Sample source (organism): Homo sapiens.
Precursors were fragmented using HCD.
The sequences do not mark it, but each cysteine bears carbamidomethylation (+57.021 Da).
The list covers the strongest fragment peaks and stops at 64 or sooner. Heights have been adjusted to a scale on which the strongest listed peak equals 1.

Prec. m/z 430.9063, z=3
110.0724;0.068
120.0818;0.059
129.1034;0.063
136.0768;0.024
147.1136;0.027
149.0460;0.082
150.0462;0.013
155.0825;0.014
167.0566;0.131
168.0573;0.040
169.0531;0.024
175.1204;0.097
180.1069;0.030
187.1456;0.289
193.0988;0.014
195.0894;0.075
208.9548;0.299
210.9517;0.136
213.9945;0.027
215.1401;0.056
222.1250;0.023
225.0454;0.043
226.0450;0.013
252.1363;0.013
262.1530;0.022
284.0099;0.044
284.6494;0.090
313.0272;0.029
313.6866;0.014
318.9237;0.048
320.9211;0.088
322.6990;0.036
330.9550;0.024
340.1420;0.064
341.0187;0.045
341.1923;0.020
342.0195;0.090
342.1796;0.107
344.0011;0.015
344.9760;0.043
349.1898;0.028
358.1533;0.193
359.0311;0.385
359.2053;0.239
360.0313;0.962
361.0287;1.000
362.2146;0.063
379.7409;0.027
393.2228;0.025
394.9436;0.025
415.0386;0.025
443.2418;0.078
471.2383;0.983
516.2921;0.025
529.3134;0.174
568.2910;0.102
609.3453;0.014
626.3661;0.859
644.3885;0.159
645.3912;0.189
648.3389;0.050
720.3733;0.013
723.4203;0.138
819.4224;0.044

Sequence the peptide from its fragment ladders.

The precursor has m/z 430.9063 and charge 3+, which gives a neutral mass of 1289.697 Da.

From a start of water plus a proton (19.018), the y ions read from the C-terminal end:
y1 175.1204: +156.1026 = R
y2 262.1530: +87.0326 = S
y3 359.2053: +97.0523 = P
y5 529.3134: +170.1081 = a gap that fits A + V, or G + L/I (order open)
y6 626.3661: +97.0527 = P
y7 723.4203: +97.0542 = P
Intact peptide (MH+) less the final y ion: 567.28 = an unassigned stretch

Beginning at a proton (1.007), read the b ions from the N-terminus:
b2 195.0894: +194.0821 = a gap that fits G + H (order open)
b3 358.1533: +163.0639 = Y
b4 471.2383: +113.0850 = L/I
b5 568.2910: +97.0527 = P
b(n) 819.4224: +251.1314 = an unassigned stretch

Given the precursor mass, the b ion at 819.4224 and the y ion at 529.3134 break bonds that are 57.02 apart: G
Given the precursor mass, the b ion at 819.4224 and the y ion at 359.2053 break bonds that are 113.08 apart: L/I

What the steps support is [194.0821 Da]YLPPPGLPSR; they leave the rest open. L = Leu or Ile.

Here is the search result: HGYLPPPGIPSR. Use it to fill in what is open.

194.0821: HG, 194.080 by calculation
Its calculated mass is 1289.688 Da, and the precursor gives 1289.697.

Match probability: 0.99
Interpreted peaks: 110.0724 H immonium; 136.0768 Y immonium; 155.0825 int. PG; 175.1204 y1+; 180.1069 y3++; 195.0894 b2+; 252.1363 int. PPG; 262.1530 y2+; 284.6494 b5++; 313.6866 y6++; 340.1420 b3-H2O+; 341.1923 y3-H2O+; 342.1796 y3-NH3+; 349.1898 int. PPPG; 358.1533 b3+; 359.2053 y3+; 362.2146 y7++; 443.2418 a4+; 471.2383 b4+; 529.3134 y5+; 568.2910 b5+; 609.3453 y6-NH3+; 626.3661 y6+; 723.4203 y7+; 819.4224 b8+